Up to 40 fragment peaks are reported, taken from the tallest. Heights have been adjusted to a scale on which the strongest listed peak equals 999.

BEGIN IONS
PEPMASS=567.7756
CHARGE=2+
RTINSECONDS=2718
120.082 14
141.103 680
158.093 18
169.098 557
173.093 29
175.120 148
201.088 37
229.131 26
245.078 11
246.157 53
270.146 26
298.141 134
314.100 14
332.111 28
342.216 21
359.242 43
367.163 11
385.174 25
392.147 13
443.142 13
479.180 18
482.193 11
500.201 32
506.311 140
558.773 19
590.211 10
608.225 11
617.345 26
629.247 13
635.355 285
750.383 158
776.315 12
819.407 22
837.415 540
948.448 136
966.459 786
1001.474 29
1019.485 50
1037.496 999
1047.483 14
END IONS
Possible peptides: {"PAESDEFLAR": 0.99}
Modifications: none | Molecular formula: C49H75N13O18 | Monoisotopic mass: 1133.5353 Da | Mass error: +1.2 ppm | Matched intensity: 99% | Bonds covered: 9 of 9 | Neutral mass: 1133.537 Da | Specificity: one end was not made by the enzyme | Residues the ladder does not order: none
Peak annotations:
120.082 immonium F
141.103 a2
158.093 y1-NH3
169.098 b2
173.093 AE-CO internal
175.120 y1
201.088 AE internal
229.131 y2-NH3
245.078 DE internal
246.157 y2
270.146 a3
298.141 b3
314.100 ESD-H2O internal
332.111 ESD internal
342.216 y3-NH3
359.242 y3
367.163 b4-H2O
385.174 b4
392.147 DEF internal
479.180 SDEF internal
482.193 b5-H2O
500.201 b5
506.311 y4
558.773 prec-H2O(2+)
617.345 y5-H2O
629.247 b6
635.355 y5
750.383 y6
776.315 b7
819.407 y7-H2O
837.415 y7
948.448 y8-H2O
966.459 y8
1019.485 y9-H2O
1037.496 y9

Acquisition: The protease here was trypsin. Instrument = Orbitrap Exploris 480; fragmentation = HCD.